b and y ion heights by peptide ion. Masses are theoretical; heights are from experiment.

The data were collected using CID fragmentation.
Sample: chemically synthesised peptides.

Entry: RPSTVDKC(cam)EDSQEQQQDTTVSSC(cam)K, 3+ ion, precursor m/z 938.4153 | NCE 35
- 307.14:8.0 (y2)
- 341.19:2.0 (b3)
- 394.18:12.0 (y3)
- 442.24:11.0 (b4)
- 449.20:8.0 (y8 2+)
- 472.73:11.0 (b8 2+)
- 481.21:81.0 (y4)
- 513.23:11.0 (y9 2+)
- 537.26:6.0 (b9 2+)
- 541.31:23.0 (b5)
- 577.26:5.0 (y10 2+)
- 580.28:30.0 (y5)
- 594.77:51.0 (b10 2+)
- 638.29:3.0 (b11 2+)
- 656.34:100.0 (b6)
- 681.32:24.0 (y6)
- 702.31:18.0 (b12 2+)
- 705.81:6.0 (y12 2+)
- 766.84:31.0 (b13 2+)
- 769.84:2.0 (y13 2+)
- 782.37:80.0 (y7)
- 784.43:28.0 (b7)
- 813.36:9.0 (y14 2+)
- 830.87:32.0 (b14 2+)
- 894.89:59.0 (b15 2+)
- 897.40:69.0 (y8)
- 1015.41:7.0 (y17 2+)
- 1016.44:74.0 (b17 2+)
- 1025.46:45.0 (y9)
- 1073.50:9.0 (b9)
- 1079.45:58.0 (y18 2+)
- 1117.48:14.0 (b19 2+)
- 1136.97:32.0 (y19 2+)
- 1153.52:42.0 (y10)
- 1167.02:43.0 (b20 2+)
- 1186.50:3.0 (y20 2+)
- 1188.53:22.0 (b10)
- 1210.54:5.0 (b21 2+)
- 1237.03:9.0 (y21 2+)
- 1254.05:13.0 (b22 2+)
- 1275.56:14.0 (b11)
- 1280.54:32.0 (y22 2+)
- 1281.57:45.0 (y11)
- 1334.07:6.0 (b23 2+)
- 1403.62:8.0 (b12)
- 1410.62:12.0 (y12)
- 1532.66:9.0 (b13)
- 1538.68:5.0 (y13)
- 1625.71:20.0 (y14)
- 1660.72:7.0 (b14)
- 1740.73:3.0 (y15)

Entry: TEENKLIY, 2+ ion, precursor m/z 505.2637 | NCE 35
- 182.08:43.0 (y1)
- 231.10:11.0 (b2)
- 295.17:9.0 (y2)
- 358.18:2.0 (b6 2+)
- 360.14:2.0 (b3)
- 414.73:19.0 (b7 2+)
- 454.74:2.0 (y7 2+)
- 474.18:7.0 (b4)
- 602.28:4.0 (b5)
- 650.39:4.0 (y5)
- 715.36:22.0 (b6)
- 779.43:26.0 (y6)
- 828.45:100.0 (b7)

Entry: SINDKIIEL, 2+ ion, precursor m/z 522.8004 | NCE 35
- 201.12:21.0 (b2)
- 261.14:22.0 (y2)
- 315.17:3.0 (b3)
- 374.23:11.0 (y3)
- 392.73:2.0 (b7 2+)
- 422.74:5.0 (y7 2+)
- 430.19:4.0 (b4)
- 457.25:57.0 (b8 2+)
- 479.28:1.0 (y8 2+)
- 487.31:3.0 (y4)
- 558.29:6.0 (b5)
- 615.41:3.0 (y5)
- 671.37:20.0 (b6)
- 730.43:8.0 (y6)
- 784.46:100.0 (b7)
- 844.48:88.0 (y7)
- 913.50:73.0 (b8)

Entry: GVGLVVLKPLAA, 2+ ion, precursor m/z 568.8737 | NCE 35
- 214.12:5.0 (b3)
- 274.18:2.0 (y3)
- 327.20:22.0 (b4)
- 371.23:41.0 (y4)
- 405.78:1.0 (y8 2+)
- 426.27:57.0 (b5)
- 432.29:2.0 (b9 2+)
- 462.32:6.0 (y9 2+)
- 488.83:5.0 (b10 2+)
- 490.83:12.0 (y10 2+)
- 499.32:70.0 (y5)
- 524.35:61.0 (b11 2+)
- 525.34:85.0 (b6)
- 540.36:15.0 (y11 2+)
- 612.41:55.0 (y6)
- 638.42:70.0 (b7)
- 711.48:100.0 (y7)
- 766.52:45.0 (b8)
- 810.54:67.0 (y8)
- 863.57:2.0 (b9)
- 923.63:2.0 (y9)
- 976.66:15.0 (b10)
- 980.65:5.0 (y10)
- 1047.69:2.0 (b11)

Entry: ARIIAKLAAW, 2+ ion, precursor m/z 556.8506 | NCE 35
- 205.10:39.2 (y1)
- 228.15:12.2 (b2)
- 276.13:39.2 (y2)
- 327.23:5.4 (b6 2+)
- 341.23:10.8 (b3)
- 347.17:6.8 (y3)
- 383.77:66.2 (b7 2+)
- 419.29:52.7 (b8 2+)
- 443.28:1.4 (y8 2+)
- 454.31:98.6 (b4)
- 460.26:8.1 (y4)
- 521.33:4.1 (y9 2+)
- 525.35:100.0 (b5)
- 588.35:8.1 (y5)
- 653.45:60.8 (b6)
- 659.39:9.5 (y6)
- 766.53:45.9 (b7)
- 772.47:4.1 (y7)
- 837.57:62.2 (b8)
- 885.56:9.5 (y8)
- 908.60:24.3 (b9)

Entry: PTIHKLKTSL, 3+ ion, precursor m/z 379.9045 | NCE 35
- 110.07:3.5 (immonium H)
- 132.10:10.5 (y1)
- 199.11:14.0 (b2)
- 219.13:5.8 (y2)
- 225.13:12.8 (b4 2+)
- 281.18:2.3 (y5 2+)
- 289.18:73.2 (b5 2+)
- 312.19:2.3 (b3)
- 320.18:3.5 (y3)
- 345.23:89.6 (y6 2+)
- 409.77:14.0 (b7 2+)
- 413.76:40.7 (y7 2+)
- 448.28:20.9 (y4)
- 449.25:27.9 (b4)
- 460.29:14.0 (b8 2+)
- 470.30:72.1 (y8 2+)
- 503.81:34.9 (b9 2+)
- 520.83:100.0 (y9 2+)
- 561.36:60.4 (y5)
- 577.35:2.3 (b5)
- 689.46:14.0 (y6)
- 690.43:7.0 (b6)
- 826.51:4.7 (y7)

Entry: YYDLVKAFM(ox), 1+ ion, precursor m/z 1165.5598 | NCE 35
- 442.16:28.0 (b3)
- 512.25:35.0 (y4)
- 555.24:15.0 (b4)
- 611.32:8.0 (y5)
- 654.31:35.0 (b5)
- 724.41:13.0 (y6)
- 782.41:9.0 (b6)
- 839.43:7.0 (y7)
- 853.45:97.0 (b7)
- 1000.51:100.0 (b8)
- 1002.50:2.0 (y8)

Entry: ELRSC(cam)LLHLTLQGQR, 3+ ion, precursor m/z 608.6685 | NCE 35
- 360.20:8.7 (y3)
- 380.19:2.2 (b6 2+)
- 436.74:2.2 (b7 2+)
- 476.77:23.9 (y8 2+)
- 488.26:20.7 (y4)
- 505.27:100.0 (b8 2+)
- 533.31:6.5 (y9 2+)
- 561.81:42.4 (b9 2+)
- 589.85:13.0 (y10 2+)
- 601.34:22.8 (y5)
- 612.33:2.2 (b10 2+)
- 646.30:2.2 (b5)
- 668.87:3.3 (b11 2+)
- 669.87:7.6 (y11 2+)
- 702.39:85.9 (y6)
- 713.39:5.4 (y12 2+)
- 732.90:18.5 (b12 2+)
- 759.38:10.9 (b6)
- 761.41:5.4 (b13 2+)
- 791.44:3.3 (y13 2+)
- 815.47:53.3 (y7)
- 825.44:3.3 (b14 2+)
- 872.47:50.0 (b7)
- 952.53:10.9 (y8)
- 1009.52:5.4 (b8)

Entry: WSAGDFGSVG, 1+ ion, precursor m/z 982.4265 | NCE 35
- 345.16:2.0 (b3)
- 466.23:6.0 (y5)
- 517.20:19.0 (b5)
- 581.26:1.0 (y6)
- 638.28:3.0 (y7)
- 664.27:15.0 (b6)
- 709.32:16.0 (y8)
- 721.29:16.0 (b7)
- 796.35:2.0 (y9)
- 808.33:23.0 (b8)
- 907.39:100.0 (b9)

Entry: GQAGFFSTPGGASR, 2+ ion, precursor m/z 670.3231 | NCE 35
- 257.12:4.0 (b3)
- 262.15:4.0 (y2)
- 314.15:3.0 (b4)
- 333.19:5.0 (y3)
- 390.21:2.0 (y4)
- 447.23:3.0 (y5)
- 461.21:19.0 (b5)
- 513.75:1.0 (y10 2+)
- 544.28:100.0 (y6)
- 577.78:16.0 (y12 2+)
- 608.28:27.0 (b6)
- 641.81:2.0 (y13 2+)
- 645.33:35.0 (y7)
- 695.31:10.0 (b7)
- 732.36:64.0 (y8)
- 796.36:25.0 (b8)
- 879.43:75.0 (y9)
- 893.42:1.0 (b9)
- 1007.46:1.0 (b11)
- 1026.50:13.0 (y10)
- 1078.50:4.0 (b12)
- 1083.52:20.0 (y11)
- 1154.56:14.0 (y12)
- 1165.53:2.0 (b13)

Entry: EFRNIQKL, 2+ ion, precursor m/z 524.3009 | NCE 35
- 260.20:25.8 (y2)
- 308.19:6.2 (y5 2+)
- 330.68:1.0 (b5 2+)
- 386.25:1.0 (y6 2+)
- 388.26:3.1 (y3)
- 394.71:2.1 (b6 2+)
- 433.22:9.3 (b3)
- 458.75:32.0 (b7 2+)
- 459.78:64.9 (y7 2+)
- 501.34:10.3 (y4)
- 547.26:4.1 (b4)
- 615.38:3.1 (y5)
- 660.35:24.7 (b5)
- 771.48:17.5 (y6)
- 788.40:100.0 (b6)
- 916.50:5.2 (b7)

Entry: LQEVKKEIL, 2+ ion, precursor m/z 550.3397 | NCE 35
- 242.15:33.0 (b2)
- 245.19:5.0 (y2)
- 363.73:1.0 (b6 2+)
- 371.19:20.0 (b3)
- 428.25:10.0 (b7 2+)
- 429.77:5.0 (y7 2+)
- 470.26:39.0 (b4)
- 484.79:100.0 (b8 2+)
- 493.80:49.0 (y8 2+)
- 502.32:12.0 (y4)
- 598.36:12.0 (b5)
- 630.42:14.0 (y5)
- 726.45:6.0 (b6)
- 729.49:21.0 (y6)
- 855.49:10.0 (b7)
- 858.53:47.0 (y7)
- 968.58:3.0 (b8)
- 986.59:1.0 (y8)

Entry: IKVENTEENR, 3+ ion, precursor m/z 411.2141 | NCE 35
- 175.12:5.1 (y1)
- 242.19:20.5 (b2)
- 274.13:2.6 (y4 2+)
- 289.16:25.6 (y2)
- 292.67:2.6 (b5 2+)
- 324.65:23.1 (y5 2+)
- 341.25:2.6 (b3)
- 343.20:20.5 (b6 2+)
- 381.67:12.8 (y6 2+)
- 418.20:100.0 (y3)
- 470.30:12.8 (b4)
- 472.24:7.7 (b8 2+)
- 495.73:56.4 (y8 2+)
- 529.26:5.1 (b9 2+)
- 547.25:35.9 (y4)
- 559.78:69.2 (y9 2+)
- 584.34:15.4 (b5)
- 648.29:5.1 (y5)
- 685.39:7.7 (b6)

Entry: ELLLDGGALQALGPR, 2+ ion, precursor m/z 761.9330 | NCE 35
- 243.13:7.0 (b2)
- 272.17:9.0 (y2)
- 329.19:88.0 (y3)
- 356.22:19.0 (b3)
- 413.25:2.0 (y8 2+)
- 442.28:25.0 (y4)
- 469.30:25.0 (b4)
- 470.27:6.0 (y10 2+)
- 513.31:54.0 (y5)
- 527.79:2.0 (y11 2+)
- 584.33:32.0 (b5)
- 640.87:15.0 (y13 2+)
- 641.37:74.0 (y6)
- 697.41:11.0 (y14 2+)
- 698.37:15.0 (b7)
- 754.46:46.0 (y7)
- 769.41:6.0 (b8)
- 825.49:25.0 (y8)
- 882.49:55.0 (b9)
- 939.54:71.0 (y10)
- 1010.55:29.0 (b10)
- 1054.56:96.0 (y11)
- 1081.59:28.0 (b11)
- 1167.65:30.0 (y12)
- 1194.67:100.0 (b12)
- 1251.69:21.0 (b13)
- 1280.73:5.0 (y13)
- 1348.75:5.0 (b14)